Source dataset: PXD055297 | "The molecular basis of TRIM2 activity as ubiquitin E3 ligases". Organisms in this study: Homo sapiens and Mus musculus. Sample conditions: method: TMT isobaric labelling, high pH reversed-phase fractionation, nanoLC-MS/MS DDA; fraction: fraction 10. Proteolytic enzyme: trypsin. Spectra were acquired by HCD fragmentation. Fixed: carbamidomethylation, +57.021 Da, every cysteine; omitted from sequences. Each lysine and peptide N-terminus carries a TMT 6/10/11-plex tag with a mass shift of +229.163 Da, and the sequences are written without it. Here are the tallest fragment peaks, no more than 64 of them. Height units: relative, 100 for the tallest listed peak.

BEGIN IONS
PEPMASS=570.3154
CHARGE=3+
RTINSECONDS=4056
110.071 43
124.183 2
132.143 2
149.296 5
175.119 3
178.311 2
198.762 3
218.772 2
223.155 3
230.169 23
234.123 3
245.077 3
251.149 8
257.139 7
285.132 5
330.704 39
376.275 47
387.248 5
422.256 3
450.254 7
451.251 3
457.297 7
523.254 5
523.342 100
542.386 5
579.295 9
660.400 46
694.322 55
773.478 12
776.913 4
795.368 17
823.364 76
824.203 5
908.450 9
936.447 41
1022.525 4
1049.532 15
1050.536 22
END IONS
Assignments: 376.275 y1 +K; 523.342 y2 +F; 660.400 y3 +H; 330.704 y3++; 773.478 y4 +L; 387.248 y4++; 450.254 b2 +GY; 579.295 b3 +E; 694.322 b4 +D; 823.364 b5 +E; 936.447 b6 +I; 1049.532 b7 +L; 422.256 a2; 795.368 a5; 908.450 a6; 223.155 int LH-CO; 245.077 int ED; 251.149 int LH; 257.139 int HF-CO; 285.132 int HF; 110.071 imm H; 230.169 cleaved tag
Candidate sequences:
- GYEDEILHFK (secure)
PTMs: only the fixed ones
Mass error: +0.4 ppm
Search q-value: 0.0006
From protein: DNA repair protein RAD50 (Rad50, P70388)
Position in protein: 1080-1089
Species: Mus musculus
Observed mass: 1707.924 Da
Stretches of unproven order: G1-Y2